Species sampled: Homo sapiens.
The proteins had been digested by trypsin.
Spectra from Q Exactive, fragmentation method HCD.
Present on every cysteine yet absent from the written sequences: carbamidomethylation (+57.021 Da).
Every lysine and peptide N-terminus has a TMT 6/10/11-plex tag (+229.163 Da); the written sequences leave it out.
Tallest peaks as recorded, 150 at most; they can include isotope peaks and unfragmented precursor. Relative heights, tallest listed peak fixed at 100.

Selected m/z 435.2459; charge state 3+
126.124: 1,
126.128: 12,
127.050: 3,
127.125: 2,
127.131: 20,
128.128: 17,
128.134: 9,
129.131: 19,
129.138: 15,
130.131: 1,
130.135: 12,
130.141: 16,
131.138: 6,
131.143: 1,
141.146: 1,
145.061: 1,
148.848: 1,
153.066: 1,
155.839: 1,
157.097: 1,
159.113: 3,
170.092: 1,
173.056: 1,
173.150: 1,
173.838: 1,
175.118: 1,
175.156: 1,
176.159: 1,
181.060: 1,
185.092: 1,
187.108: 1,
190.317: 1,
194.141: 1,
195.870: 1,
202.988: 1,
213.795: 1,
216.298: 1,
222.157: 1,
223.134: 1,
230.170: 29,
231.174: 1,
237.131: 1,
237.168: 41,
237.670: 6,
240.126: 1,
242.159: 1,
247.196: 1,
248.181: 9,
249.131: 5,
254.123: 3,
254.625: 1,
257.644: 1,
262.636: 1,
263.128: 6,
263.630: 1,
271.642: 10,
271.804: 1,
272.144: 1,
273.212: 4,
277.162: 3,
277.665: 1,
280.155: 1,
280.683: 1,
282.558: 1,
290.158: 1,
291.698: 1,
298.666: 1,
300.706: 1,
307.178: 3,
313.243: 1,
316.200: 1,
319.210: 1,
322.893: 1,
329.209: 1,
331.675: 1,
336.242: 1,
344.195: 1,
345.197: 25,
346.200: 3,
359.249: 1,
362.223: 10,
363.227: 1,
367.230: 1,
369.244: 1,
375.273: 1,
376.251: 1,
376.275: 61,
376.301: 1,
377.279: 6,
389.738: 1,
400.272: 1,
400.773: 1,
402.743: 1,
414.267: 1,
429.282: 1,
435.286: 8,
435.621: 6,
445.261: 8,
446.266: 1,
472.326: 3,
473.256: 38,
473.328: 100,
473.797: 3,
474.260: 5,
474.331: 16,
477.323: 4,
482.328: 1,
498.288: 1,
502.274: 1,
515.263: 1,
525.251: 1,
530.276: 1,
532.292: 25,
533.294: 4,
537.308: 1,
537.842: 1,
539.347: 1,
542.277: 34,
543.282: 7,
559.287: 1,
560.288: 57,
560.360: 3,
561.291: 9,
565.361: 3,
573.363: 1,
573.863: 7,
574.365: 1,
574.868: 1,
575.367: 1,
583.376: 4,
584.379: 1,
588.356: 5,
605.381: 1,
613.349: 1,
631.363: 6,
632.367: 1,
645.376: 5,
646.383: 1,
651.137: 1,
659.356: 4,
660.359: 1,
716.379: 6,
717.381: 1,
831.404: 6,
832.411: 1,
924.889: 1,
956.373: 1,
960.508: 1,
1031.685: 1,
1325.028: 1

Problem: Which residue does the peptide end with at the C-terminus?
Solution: K, that is, lysine.

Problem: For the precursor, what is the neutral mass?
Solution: Taking the proton mass 1.00728 off the m/z and then multiplying by 3 gives 1302.716 Da.

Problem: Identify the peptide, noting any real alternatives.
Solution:
  DQSVGDPK [confident]

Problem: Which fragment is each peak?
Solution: 126.124 tag reporter, 126.128 tag reporter, 127.125 tag reporter, 127.131 tag reporter, 128.128 tag reporter, 128.134 tag reporter, 129.131 tag reporter, 129.138 tag reporter, 130.131 tag reporter, 130.135 tag reporter, 130.141 tag reporter, 131.138 tag reporter, 131.143 tag reporter, 145.061 internal GD-CO, 157.097 internal VG, 159.113 internal SV-CO, 173.056 internal GD, 187.108 internal SV, 230.170 intact tag, 231.174 intact tag 13C, 237.168 y2(2+), 237.670 y2(2+) 13C, 345.197 b1, 346.200 b1 13C, 359.249 y1-NH3, 376.275 y1, 377.279 y1 13C, 445.261 a2, 446.266 a2 13C, 473.256 b2, 473.328 y2, 474.260 b2 13C, 474.331 y2 13C, 532.292 a3, 533.294 a3 13C, 542.277 b3-H2O, 543.282 b3-H2O 13C, 560.288 b3, 561.291 b3 13C, 588.356 y3, 631.363 a4, 632.367 a4 13C, 645.376 y4, 646.383 y4 13C, 659.356 b4, 660.359 b4 13C, 716.379 b5, 717.381 b5 13C, 831.404 b6, 832.411 b6 13C

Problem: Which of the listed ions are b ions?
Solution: b1, b2, b3, b4, b5 and b6.